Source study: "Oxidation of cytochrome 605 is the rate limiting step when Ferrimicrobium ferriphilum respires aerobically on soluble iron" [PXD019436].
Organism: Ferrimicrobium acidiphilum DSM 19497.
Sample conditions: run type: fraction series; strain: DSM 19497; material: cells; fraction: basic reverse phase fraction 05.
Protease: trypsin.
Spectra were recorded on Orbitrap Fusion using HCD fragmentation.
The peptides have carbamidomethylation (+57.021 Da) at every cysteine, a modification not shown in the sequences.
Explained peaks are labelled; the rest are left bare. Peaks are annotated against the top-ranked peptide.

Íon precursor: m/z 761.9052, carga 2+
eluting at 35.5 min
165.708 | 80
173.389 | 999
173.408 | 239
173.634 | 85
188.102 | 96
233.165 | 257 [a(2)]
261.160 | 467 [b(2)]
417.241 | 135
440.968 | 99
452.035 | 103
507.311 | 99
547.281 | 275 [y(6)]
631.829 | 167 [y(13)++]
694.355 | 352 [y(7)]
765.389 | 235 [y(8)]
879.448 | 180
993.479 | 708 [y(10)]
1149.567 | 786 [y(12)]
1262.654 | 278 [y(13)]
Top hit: LFLGVNNAFGSQAGK (prob. 99%)
PTMs: none; Monoisotopic mass: 1521.7940 Da; Precursor error: +1.2 ppm; Bonds covered: 6 of 14; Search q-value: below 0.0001; Protein: aconitate hydratase (acoA3, A0A0D8FRU2); Species: Ferrimicrobium acidiphilum; Observed mass: 1521.796 Da; Termini: one end was not made by the enzyme; Residues whose order the peaks leave open: L1-F2, G4-V5, G10-K15